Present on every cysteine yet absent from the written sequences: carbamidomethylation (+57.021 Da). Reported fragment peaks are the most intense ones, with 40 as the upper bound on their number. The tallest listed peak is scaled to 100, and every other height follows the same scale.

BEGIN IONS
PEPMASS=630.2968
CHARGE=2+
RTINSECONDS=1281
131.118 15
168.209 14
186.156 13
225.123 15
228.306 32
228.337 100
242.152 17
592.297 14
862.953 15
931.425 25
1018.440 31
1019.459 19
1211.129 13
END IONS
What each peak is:
931.425  y8+
1018.440  y9+ +S
242.152  b2+ +IQ
225.123  b2-NH3+
Top candidate: IQSPTENNNDK
How sure: 60%

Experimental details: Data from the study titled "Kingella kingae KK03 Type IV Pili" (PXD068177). Species of origin: Kingella kingae PYKK081. Proteomic identification of proteins in purified type IV pili from wild-type Kingella kingae strain KK03, used to find the minor pilins that make up the pilus. A single pilus preparation was analysed; the rest of the study used genetics, adherence, motility and transformation assays. Protease: trypsin. MS instrument: Orbitrap Exploris 480.